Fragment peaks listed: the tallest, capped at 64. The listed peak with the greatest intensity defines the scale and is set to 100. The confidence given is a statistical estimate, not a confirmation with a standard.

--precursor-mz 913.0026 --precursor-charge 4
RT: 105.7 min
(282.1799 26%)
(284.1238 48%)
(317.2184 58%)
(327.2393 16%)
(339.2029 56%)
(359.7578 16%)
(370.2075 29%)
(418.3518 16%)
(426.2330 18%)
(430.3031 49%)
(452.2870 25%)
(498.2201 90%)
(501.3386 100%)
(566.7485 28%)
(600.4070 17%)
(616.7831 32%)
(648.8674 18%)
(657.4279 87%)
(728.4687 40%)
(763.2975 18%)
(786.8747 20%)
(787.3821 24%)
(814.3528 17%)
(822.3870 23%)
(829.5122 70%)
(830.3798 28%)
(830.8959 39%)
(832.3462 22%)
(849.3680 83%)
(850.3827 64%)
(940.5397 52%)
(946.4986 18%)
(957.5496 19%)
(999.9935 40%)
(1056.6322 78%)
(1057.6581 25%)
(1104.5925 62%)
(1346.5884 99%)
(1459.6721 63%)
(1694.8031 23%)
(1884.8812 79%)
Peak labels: 501.3386 [y5], 1346.5884 [b13], 498.2201 [internal PEGVD], 657.4279 [y7], 849.3680 [b8], 1884.8812 [b18], 1056.6322 [y11], 829.5122 [y9], 1459.6721 [b14], 317.2184 [y3], 339.2029 [internal PQI], 940.5397 [y10-NH3], 430.3031 [y4], 284.1238 [internal PEG], 728.4687 [y8], 370.2075 [internal IGAQ], 566.7485 [b11++], 452.2870 [internal PQII], 787.3821 [b15++ isotope], 832.3462 [b8-NH3], 786.8747 [b15++], 426.2330 [internal LSPQ], 600.4070 [y6]
ID: GHFHGNQAPEGVDILSPQIIIGAQIVQTAGVALGLK
Reliability: highly likely, 90%
Mods: none
Chemical formula: C164H266N46O48
Precursor mass error: +0.7 ppm
Intensity explained: 71%
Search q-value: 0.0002
Species: Priestia megaterium
Residues whose order the peaks leave open: G1-A8, P9-G11, V12-D13, S16-Q18, I19-I25, V26-Q27, G34-K36

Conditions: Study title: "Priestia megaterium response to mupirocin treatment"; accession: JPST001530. This one is from Priestia megaterium NBRC 15308 = ATCC 14581. Sample details: strain: NBRC 15308 (ATCC 14581). Proteolytic enzyme: trypsin. Instrument = Q Exactive.